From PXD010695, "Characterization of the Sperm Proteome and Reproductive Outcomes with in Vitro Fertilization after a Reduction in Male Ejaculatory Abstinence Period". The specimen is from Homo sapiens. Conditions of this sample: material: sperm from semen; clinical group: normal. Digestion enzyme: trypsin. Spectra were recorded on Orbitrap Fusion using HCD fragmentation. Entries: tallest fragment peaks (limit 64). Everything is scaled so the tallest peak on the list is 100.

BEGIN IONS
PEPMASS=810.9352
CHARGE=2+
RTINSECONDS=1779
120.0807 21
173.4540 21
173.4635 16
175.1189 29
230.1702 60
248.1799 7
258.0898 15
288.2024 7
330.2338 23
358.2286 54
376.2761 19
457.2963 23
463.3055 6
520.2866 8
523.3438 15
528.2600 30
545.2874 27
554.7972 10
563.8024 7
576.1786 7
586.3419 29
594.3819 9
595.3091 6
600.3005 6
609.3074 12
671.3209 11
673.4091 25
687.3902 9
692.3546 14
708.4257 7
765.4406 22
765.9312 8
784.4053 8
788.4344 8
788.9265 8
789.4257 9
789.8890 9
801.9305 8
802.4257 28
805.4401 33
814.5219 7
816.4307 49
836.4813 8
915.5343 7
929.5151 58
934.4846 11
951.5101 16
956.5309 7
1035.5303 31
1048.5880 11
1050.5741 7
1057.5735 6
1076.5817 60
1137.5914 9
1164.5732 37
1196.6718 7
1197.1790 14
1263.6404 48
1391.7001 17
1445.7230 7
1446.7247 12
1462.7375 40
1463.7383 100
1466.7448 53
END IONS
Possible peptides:
1. [+229.1629]-QVETELFPC[+57.0215]LR [0.99]
PTMs: a TMT 6/10/11-plex tag on the N-terminus and carbamidomethylation on C9
Theoretical neutral mass: 1619.8544 Da
Precursor error: +0.9 ppm
Explained intensity: 56%
Peak annotations: 120.0807 immonium F; 175.1189 y1; 230.1702 tag ion; 258.0898 PC[+57.0215] internal; 288.2024 y2; 330.2338 a1; 358.2286 b1; 457.2963 b2; 528.2600 y4-NH3; 545.2874 y4; 586.3419 b3; 687.3902 b4; 692.3546 y5; 788.4344 a5; 801.9305 precursor-H2O(2+); 802.4257 precursor-NH3(2+); 805.4401 y6; 816.4307 b5; 929.5151 b6; 934.4846 y7; 1035.5303 y8; 1048.5880 a7; 1076.5817 b7; 1164.5732 y9; 1263.6404 y10